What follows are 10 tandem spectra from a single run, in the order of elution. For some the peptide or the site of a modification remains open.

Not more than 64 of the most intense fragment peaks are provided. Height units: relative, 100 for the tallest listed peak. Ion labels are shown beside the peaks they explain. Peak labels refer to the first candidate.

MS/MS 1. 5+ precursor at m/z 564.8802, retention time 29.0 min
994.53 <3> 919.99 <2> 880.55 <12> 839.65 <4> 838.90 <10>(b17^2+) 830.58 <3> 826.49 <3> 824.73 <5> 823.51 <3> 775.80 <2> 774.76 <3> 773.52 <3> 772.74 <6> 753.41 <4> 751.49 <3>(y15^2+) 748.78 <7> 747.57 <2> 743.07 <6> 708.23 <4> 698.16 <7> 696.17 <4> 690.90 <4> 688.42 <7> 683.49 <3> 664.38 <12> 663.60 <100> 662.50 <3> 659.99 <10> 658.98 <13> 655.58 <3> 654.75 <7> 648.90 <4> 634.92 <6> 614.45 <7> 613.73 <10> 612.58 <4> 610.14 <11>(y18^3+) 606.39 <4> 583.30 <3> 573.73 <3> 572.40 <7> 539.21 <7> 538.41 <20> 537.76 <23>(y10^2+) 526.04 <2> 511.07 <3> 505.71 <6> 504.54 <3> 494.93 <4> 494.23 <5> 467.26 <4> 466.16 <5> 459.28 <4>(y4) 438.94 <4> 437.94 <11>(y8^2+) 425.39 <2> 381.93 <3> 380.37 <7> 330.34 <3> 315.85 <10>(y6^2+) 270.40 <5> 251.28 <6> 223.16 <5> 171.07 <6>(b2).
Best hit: AVVVHAGEDDLGRGGNQASLEN[+0.9840]GNAGRR 75%; else AVVVHAGEDDLGRGGNQASLENGN[+0.9840]AGRR 10%

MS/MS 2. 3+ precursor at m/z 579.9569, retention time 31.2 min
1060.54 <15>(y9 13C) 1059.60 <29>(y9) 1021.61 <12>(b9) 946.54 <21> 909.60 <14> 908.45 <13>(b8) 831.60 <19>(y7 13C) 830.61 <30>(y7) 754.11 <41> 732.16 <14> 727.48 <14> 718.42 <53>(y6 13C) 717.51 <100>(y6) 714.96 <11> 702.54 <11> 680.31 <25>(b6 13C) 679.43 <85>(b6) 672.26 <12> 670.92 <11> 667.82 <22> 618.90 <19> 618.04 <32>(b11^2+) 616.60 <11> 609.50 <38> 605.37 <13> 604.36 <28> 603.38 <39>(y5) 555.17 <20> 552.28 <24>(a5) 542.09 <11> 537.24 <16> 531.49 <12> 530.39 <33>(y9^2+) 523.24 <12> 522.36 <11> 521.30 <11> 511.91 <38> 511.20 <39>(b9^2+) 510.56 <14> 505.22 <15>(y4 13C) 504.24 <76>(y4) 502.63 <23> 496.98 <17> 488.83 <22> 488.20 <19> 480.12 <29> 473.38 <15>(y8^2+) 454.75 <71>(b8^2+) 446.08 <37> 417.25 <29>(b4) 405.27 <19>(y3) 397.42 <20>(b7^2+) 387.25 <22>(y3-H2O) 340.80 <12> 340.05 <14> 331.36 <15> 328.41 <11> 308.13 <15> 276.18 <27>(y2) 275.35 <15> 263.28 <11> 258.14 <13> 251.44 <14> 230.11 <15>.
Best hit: HHAAYVNN[+0.9840]LNVVEEK 75%; else HHAAYVN[+0.9840]NLNVVEEK 20%

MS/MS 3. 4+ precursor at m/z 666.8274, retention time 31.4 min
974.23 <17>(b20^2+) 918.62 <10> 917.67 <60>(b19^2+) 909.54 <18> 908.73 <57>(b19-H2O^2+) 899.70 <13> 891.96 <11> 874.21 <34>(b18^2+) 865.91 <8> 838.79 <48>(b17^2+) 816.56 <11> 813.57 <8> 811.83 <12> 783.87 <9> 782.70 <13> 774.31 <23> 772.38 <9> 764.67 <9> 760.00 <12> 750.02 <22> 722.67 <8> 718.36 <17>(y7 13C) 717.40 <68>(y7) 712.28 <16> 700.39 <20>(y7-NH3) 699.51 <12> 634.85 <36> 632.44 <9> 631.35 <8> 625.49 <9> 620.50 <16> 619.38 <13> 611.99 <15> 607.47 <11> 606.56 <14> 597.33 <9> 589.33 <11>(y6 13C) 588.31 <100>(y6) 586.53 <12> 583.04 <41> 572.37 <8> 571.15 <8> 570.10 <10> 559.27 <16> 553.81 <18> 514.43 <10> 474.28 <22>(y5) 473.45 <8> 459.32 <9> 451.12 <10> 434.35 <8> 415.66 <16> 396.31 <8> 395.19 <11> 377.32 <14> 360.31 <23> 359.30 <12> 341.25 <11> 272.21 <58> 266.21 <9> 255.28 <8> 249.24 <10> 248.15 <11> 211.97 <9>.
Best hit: AVVVHAGEDDLGRGGNQASLENGNAGR via the M+1 peak 80%; else AVVVHAGEDDLGRGGNQASLEN[+0.9840]GNAGR 5%

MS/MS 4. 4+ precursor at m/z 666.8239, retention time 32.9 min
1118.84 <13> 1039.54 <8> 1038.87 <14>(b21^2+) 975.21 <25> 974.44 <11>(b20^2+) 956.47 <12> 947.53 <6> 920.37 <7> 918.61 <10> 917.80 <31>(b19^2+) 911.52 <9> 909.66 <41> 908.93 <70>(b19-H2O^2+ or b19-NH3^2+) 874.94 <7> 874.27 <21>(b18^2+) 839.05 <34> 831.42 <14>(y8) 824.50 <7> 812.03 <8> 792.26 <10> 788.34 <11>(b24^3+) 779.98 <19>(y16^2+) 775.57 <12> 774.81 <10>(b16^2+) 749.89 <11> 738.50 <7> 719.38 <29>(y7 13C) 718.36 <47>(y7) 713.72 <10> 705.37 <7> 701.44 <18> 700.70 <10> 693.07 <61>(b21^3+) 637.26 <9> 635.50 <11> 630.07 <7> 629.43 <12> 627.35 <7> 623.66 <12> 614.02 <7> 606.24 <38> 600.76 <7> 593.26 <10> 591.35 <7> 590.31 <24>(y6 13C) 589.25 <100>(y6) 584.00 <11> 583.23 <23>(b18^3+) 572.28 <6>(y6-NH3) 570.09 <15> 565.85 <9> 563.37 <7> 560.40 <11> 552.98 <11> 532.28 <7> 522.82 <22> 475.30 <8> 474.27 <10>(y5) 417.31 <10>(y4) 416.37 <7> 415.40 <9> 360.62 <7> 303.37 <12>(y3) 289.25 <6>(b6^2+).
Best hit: AVVVHAGEDDLGRGGNQASLEN[+0.9840]GNAGR 80%; else AVVVHAGEDDLGRGGNQASLENGN[+0.9840]AGR 5%

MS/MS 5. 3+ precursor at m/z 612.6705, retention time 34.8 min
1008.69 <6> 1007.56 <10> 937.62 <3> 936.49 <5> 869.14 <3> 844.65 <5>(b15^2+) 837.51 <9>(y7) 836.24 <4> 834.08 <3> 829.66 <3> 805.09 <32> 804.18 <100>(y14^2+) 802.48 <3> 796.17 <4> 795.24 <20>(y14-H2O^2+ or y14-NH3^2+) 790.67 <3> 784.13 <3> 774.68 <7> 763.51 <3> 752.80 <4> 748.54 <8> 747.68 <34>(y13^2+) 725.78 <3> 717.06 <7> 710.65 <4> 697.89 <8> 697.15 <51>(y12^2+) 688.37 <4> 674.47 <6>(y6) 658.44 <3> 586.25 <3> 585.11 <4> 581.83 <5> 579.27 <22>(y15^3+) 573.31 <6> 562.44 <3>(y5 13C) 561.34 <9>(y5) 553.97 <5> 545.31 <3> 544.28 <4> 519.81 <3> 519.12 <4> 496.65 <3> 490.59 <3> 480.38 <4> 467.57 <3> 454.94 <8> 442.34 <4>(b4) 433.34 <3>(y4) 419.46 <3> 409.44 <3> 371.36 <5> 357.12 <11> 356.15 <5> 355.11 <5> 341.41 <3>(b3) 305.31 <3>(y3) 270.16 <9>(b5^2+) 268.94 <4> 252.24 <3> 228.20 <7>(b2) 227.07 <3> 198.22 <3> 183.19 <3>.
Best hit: VKLTPEEEAYLQKSAK via the M+2 peak 99%
Protein's organism: Sus scrofa

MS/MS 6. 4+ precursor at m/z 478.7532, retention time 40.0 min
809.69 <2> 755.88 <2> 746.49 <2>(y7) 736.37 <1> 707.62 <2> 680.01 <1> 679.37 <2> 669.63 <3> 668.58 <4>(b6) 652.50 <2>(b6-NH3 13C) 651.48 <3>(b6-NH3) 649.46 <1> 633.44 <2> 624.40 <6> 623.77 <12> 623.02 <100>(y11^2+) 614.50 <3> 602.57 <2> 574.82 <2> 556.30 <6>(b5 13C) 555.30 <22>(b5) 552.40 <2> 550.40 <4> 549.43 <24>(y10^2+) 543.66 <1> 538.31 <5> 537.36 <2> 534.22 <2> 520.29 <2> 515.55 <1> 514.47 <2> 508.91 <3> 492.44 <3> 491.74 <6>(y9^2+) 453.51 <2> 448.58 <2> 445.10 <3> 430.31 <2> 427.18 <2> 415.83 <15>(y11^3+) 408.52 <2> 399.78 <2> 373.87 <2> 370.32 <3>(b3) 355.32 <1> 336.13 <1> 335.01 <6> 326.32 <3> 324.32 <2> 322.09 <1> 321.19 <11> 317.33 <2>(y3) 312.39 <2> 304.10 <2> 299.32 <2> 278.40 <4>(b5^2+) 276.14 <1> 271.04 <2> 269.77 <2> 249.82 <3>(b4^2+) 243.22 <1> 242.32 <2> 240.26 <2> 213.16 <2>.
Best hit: KIQQGLFDVHNEAN[+0.9840]GIK 85%; else KIQQGLFDVHN[+0.9840]EANGIK 15%
Protein's organism: Sus scrofa

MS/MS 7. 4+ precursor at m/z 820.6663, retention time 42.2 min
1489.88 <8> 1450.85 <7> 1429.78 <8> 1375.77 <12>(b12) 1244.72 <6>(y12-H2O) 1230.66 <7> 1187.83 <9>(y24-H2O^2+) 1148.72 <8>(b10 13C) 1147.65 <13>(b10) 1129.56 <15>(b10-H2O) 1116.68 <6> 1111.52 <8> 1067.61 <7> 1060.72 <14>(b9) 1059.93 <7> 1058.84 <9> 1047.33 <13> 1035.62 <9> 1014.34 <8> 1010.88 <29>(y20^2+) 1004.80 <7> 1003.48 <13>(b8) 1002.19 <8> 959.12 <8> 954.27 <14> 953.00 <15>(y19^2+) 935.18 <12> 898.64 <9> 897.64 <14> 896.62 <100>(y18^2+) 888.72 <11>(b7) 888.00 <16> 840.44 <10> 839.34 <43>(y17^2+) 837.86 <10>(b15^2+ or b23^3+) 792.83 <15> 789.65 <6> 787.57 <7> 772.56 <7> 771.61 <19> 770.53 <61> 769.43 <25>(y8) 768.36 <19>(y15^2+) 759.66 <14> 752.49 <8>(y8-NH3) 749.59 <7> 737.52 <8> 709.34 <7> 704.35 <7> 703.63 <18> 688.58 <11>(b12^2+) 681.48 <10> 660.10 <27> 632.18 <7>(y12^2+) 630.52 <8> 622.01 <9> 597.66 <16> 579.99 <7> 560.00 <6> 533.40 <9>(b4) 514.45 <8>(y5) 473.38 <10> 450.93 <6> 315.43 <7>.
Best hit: KIYQNIQDGSLDLNAAESGVQ[+0.9840]HKPSAPQGGR 35%; else KIYQNIQDGSLDLNAAESGVQHKPSAPQ[+0.9840]GGR 35%; else KIYQNIQDGSLDLN[+0.9840]AAESGVQHKPSAPQGGR 10%

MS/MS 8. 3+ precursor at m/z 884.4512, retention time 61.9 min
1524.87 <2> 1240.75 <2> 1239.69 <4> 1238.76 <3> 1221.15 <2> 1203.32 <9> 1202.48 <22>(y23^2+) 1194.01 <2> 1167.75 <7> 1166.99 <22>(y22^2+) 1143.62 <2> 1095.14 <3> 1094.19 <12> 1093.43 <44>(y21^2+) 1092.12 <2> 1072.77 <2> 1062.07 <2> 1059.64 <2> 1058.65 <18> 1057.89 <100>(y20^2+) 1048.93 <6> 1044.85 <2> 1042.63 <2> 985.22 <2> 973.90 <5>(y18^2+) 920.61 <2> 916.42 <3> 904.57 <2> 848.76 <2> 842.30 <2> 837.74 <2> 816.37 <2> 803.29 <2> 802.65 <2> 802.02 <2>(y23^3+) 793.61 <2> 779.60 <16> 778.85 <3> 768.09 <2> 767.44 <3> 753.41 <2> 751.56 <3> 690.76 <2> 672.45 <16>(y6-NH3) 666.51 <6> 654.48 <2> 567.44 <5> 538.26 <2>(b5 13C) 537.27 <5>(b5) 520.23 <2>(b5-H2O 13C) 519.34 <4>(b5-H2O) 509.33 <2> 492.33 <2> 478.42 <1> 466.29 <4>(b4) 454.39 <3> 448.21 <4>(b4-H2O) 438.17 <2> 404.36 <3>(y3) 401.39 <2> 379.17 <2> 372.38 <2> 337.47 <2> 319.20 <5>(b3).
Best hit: SC[+57.0215]AFAPADVTSEKDVQAALTLAKEK via the M+1 peak 70%; else SC[+57.0215]AFAPADVTSEKDVQ[+0.9840]AALTLAKEK 20%
Protein's organism: Sus scrofa

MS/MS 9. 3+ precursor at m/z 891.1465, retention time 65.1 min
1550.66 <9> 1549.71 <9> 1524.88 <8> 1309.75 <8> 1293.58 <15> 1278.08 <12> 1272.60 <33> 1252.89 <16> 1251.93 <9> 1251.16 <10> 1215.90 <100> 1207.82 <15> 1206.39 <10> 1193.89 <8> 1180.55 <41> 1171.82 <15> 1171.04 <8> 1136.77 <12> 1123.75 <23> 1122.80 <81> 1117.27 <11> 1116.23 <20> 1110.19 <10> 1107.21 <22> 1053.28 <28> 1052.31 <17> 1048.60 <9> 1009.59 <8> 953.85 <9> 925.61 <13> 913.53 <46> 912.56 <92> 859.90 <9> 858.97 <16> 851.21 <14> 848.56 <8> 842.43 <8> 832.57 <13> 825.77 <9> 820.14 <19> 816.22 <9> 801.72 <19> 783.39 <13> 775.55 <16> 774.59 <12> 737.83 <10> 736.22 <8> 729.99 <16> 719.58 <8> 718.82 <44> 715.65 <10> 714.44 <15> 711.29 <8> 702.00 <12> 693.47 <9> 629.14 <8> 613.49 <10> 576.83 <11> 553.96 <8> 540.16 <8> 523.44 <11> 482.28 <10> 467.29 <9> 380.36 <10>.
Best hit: unassigned

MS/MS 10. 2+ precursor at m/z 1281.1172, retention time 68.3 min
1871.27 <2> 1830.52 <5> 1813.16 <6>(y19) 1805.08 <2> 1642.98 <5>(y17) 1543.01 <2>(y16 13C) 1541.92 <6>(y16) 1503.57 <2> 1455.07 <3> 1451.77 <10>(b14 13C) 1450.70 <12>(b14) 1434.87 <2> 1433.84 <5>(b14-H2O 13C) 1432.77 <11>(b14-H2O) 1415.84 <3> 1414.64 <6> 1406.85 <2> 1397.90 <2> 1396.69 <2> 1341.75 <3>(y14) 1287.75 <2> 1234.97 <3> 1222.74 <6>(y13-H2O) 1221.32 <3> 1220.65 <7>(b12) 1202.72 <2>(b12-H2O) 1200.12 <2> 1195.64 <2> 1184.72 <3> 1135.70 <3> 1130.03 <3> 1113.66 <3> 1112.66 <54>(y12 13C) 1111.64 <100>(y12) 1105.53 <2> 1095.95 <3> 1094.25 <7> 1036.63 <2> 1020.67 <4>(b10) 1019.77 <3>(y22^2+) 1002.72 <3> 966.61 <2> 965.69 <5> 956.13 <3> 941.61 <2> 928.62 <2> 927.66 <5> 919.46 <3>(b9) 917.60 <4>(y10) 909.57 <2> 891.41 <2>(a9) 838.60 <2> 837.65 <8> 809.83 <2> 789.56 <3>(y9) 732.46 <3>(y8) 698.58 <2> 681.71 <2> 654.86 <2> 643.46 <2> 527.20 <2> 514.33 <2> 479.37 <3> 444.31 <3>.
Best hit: FSC[+57.0215]EPAGGLTSLTEPPKGPGFGVQAG 90%
Protein's organism: Sus scrofa; Specificity: one end was not made by the enzyme

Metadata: The sample analysed here came from Sus scrofa domesticus. Sample details: strain: Pietrain; material: epididymal spermatozoa; health: mature fertile; fraction: gel band 14; extract: SDS extraction, SDS-PAGE in-gel tryptic digest. Proteolytic enzyme: trypsin. Run on LTQ Orbitrap Velos, fragmented with CID. The fragment scans are low resolution (about ±0.5 m/z).